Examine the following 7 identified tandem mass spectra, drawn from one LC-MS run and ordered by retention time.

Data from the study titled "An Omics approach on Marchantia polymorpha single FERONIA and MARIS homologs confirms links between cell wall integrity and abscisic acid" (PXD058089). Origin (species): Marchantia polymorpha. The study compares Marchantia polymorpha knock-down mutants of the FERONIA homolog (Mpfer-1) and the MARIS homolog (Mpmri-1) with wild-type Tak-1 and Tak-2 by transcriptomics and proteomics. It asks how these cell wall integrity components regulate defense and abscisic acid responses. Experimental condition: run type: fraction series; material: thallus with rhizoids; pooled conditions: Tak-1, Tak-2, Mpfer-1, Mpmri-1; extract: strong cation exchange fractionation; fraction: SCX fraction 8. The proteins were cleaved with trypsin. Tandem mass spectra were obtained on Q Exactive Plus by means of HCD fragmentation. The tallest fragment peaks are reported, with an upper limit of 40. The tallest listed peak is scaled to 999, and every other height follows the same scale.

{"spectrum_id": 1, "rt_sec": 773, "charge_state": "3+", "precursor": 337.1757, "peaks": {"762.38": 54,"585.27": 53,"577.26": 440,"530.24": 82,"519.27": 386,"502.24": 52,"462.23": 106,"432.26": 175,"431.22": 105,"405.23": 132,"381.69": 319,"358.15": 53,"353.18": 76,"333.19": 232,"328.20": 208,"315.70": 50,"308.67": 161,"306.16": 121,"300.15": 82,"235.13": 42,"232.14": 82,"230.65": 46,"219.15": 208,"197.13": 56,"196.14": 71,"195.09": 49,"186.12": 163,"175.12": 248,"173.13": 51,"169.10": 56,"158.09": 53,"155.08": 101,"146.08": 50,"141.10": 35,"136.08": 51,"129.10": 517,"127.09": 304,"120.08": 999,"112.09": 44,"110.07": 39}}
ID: FVGKDETGR with an M+1 precursor, 99%
Peak annotations:
| m/z | ion |
|---|---|
| 112.09 | imm R-NH3 |
| 120.08 | imm F |
| 158.09 | y(1)-NH3 |
| 175.12 | y(1) |
| 186.12 | int GK |
| 219.15 | a(2) |
| 232.14 | y(2) |
| 333.19 | y(3) |
| 353.18 | y(6) 2+ |
| 381.69 | y(7) 2+ |
| 431.22 | y(8) 2+ |
| 432.26 | b(4) |
| 462.23 | y(4) |
| 577.26 | y(5) |
| 762.38 | y(7) |

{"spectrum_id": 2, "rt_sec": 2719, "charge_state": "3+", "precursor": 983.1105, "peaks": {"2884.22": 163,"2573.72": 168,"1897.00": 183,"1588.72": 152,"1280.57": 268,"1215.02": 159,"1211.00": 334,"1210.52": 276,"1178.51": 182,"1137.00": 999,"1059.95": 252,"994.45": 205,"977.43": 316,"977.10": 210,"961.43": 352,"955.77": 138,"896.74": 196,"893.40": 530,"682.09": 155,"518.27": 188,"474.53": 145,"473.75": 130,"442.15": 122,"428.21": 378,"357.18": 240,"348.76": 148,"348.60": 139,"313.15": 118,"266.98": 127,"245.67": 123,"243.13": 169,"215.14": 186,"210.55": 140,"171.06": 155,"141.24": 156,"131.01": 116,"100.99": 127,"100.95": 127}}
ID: IENAVM[+15.9949]PGHEYGNTHGTGATPYDANTGR with an M+1 precursor, 90%
Peak annotations:
| m/z | ion |
|---|---|
| 215.14 | a(2) |
| 243.13 | b(2) |
| 357.18 | b(3) |
| 428.21 | b(4) |
| 518.27 | y(5) |
| 893.40 | y(8) |
| 961.43 | precursor-CH4SO 3+ |
| 977.10 | precursor-NH3 3+ |
| 977.43 | y(9)-NH3 |
| 994.45 | y(9) |
| 1059.95 | y(20) 2+ |
| 1137.00 | y(22) 2+ |
| 1210.52 | y(23) 2+ |
| 1215.02 | b(23) 2+ |
| 1280.57 | y(13) |

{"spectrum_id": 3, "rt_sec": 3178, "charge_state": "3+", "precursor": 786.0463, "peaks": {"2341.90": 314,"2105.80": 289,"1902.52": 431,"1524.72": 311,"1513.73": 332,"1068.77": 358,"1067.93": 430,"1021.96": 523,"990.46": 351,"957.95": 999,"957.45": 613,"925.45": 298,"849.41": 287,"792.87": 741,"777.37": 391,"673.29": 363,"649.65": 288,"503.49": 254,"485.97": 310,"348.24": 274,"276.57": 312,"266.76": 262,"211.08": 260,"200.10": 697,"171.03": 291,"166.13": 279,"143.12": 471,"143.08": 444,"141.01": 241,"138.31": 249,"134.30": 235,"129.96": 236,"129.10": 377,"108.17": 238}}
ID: AAGLETDLAQM[+15.9949]PHGDKTEIGER with an M+1 precursor, 85%; else other, 15%
Peak annotations:
| m/z | ion |
|---|---|
| 143.08 | b(2) |
| 200.10 | b(3) |
| 792.87 | y(14) 2+ |
| 849.41 | y(15) 2+ |
| 925.45 | y(17)-CH4SO 2+ |
| 957.45 | y(17) 2+ |
| 957.95 | y(17) 2+ M+1 |
| 1021.96 | y(18) 2+ |
| 1513.73 | y(13) |

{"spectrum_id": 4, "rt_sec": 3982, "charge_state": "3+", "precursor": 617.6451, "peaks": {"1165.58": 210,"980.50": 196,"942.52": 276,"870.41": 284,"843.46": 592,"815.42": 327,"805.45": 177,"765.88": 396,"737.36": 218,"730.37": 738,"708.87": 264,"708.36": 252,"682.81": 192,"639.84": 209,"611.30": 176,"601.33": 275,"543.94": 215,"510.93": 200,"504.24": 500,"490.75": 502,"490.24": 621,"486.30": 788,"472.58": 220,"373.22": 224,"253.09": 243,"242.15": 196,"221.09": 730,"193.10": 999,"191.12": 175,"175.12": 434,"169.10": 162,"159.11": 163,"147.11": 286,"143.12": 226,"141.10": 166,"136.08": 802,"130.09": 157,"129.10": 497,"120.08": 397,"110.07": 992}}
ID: GYVDHINAHIEDLPTR with an M+1 precursor, 99%
Peak annotations:
| m/z | ion |
|---|---|
| 110.07 | imm H |
| 136.08 | imm Y |
| 175.12 | y(1) |
| 193.10 | a(2) |
| 221.09 | b(2) |
| 253.09 | int DH |
| 373.22 | y(3) |
| 486.30 | y(4) |
| 504.24 | b(9) 2+ |
| 510.93 | y(13) 3+ |
| 543.94 | y(14) 3+ |
| 601.33 | y(5) |
| 611.30 | precursor-H2O 3+ |
| 639.84 | y(11) 2+ |
| 682.81 | b(12) 2+ |
| 708.36 | y(12) 2+ |
| 708.87 | y(12) 2+ M+1 |
| 730.37 | y(6) |
| 765.88 | y(13) 2+ |
| 815.42 | y(14) 2+ |
| 843.46 | y(7) |
| 870.41 | b(8) |
| 980.50 | y(8) |
| 1165.58 | y(10) |

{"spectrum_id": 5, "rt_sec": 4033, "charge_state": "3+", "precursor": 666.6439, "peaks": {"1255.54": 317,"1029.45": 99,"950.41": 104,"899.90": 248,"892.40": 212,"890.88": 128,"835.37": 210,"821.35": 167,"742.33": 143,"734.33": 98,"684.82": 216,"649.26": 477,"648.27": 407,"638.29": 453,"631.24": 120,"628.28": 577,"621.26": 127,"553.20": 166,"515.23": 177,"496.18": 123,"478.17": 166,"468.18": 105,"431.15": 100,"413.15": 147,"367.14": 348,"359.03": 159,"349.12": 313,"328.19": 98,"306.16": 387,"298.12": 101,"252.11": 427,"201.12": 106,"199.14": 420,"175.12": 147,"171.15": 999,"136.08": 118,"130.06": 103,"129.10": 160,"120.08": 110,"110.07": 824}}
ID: VVEWDLPEHASGQQDMR with an M+1 precursor, 99%
Peak annotations:
| m/z | ion |
|---|---|
| 110.07 | imm H |
| 171.15 | a(2) |
| 175.12 | y(1) |
| 199.14 | b(2) |
| 306.16 | y(2) |
| 328.19 | b(3) |
| 413.15 | int EWD-H2O |
| 431.15 | int EWD |
| 515.23 | y(9) 2+ |
| 628.28 | y(11) 2+ |
| 684.82 | y(12) 2+ |
| 734.33 | y(6) |
| 742.33 | y(13) 2+ |
| 821.35 | y(7) |
| 835.37 | y(14) 2+ |
| 890.88 | y(15)-H2O 2+ |
| 892.40 | y(8) |
| 899.90 | y(15) 2+ |
| 1029.45 | y(9) |
| 1255.54 | y(11) |

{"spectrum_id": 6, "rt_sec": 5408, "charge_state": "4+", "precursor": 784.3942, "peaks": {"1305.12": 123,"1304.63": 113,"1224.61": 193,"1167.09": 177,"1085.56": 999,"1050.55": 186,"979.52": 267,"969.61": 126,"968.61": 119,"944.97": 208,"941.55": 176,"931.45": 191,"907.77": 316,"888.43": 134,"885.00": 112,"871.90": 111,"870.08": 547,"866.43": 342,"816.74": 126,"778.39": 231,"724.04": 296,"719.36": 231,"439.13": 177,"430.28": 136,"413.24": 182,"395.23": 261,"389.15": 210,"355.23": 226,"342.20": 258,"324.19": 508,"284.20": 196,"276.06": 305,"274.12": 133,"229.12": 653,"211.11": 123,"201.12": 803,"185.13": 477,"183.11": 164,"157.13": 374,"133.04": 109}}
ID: EVLALC[+57.0215]DYPALLEKDESHALFSSDAIAR with an M+1 precursor, 99%
Peak annotations:
| m/z | ion |
|---|---|
| 133.04 | imm C(cam) |
| 157.13 | int LA-CO |
| 185.13 | int LA |
| 201.12 | a(2) |
| 211.11 | b(2)-H2O |
| 229.12 | b(2) |
| 274.12 | int LC[+57.0215] |
| 276.06 | int C[+57.0215]D |
| 284.20 | int VLA |
| 324.19 | b(3)-H2O |
| 342.20 | b(3) |
| 389.15 | int LC[+57.0215]D |
| 395.23 | b(4)-H2O |
| 413.24 | b(4) |
| 430.28 | y(4) |
| 439.13 | int C[+57.0215]DY |
| 719.36 | y(7) |
| 724.04 | y(20) 3+ |
| 778.39 | y(21) 3+ |
| 816.74 | y(22) 3+ |
| 866.43 | y(8) |
| 870.08 | y(23) 3+ |
| 888.43 | y(16) 2+ |
| 907.77 | y(24) 3+ |
| 931.45 | y(25) 3+ |
| 944.97 | y(17) 2+ |
| 979.52 | y(9) |
| 1050.55 | y(10) |
| 1085.56 | y(20) 2+ |
| 1167.09 | y(21) 2+ |
| 1224.61 | y(22) 2+ |

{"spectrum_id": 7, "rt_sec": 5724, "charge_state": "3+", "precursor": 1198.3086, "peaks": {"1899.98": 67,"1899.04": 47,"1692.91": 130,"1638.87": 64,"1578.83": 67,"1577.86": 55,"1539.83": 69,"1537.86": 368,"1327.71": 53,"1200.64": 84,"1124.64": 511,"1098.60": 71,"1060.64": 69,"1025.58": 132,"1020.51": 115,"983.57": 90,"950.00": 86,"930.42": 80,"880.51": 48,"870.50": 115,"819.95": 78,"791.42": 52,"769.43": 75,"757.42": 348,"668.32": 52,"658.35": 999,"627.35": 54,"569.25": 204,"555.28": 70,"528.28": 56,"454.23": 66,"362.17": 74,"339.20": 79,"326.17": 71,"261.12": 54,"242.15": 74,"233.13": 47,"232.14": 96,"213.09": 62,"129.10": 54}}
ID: KLQQPAM[+15.9949]LVVPDIQDPYTPLQTDLIVPLSEGR with an M+2 precursor, 85%; else other, 15%
Peak annotations:
| m/z | ion |
|---|---|
| 213.09 | int PD |
| 232.14 | y(2) |
| 233.13 | int PY-CO |
| 242.15 | int LQ |
| 261.12 | int PY |
| 326.17 | int PDI |
| 339.20 | int PLQ |
| 362.17 | int PYT |
| 454.23 | int PDIQ |
| 528.28 | int PAM[+15.9949]LV |
| 555.28 | int PLQTD |
| 569.25 | int PDIQD |
| 658.35 | y(6) |
| 757.42 | y(7) |
| 769.43 | y(14) 2+ |
| 819.95 | y(15) 2+ |
| 870.50 | y(8) |
| 950.00 | y(17) 2+ |
| 983.57 | y(9) |
| 1025.58 | b(9) |
| 1060.64 | b(10)-CH4SO |
| 1098.60 | y(10) |
| 1124.64 | b(10) |
| 1327.71 | y(12) |
| 1537.86 | y(14) |
| 1577.86 | b(14) |
| 1692.91 | b(15) |
| 1899.04 | y(17) |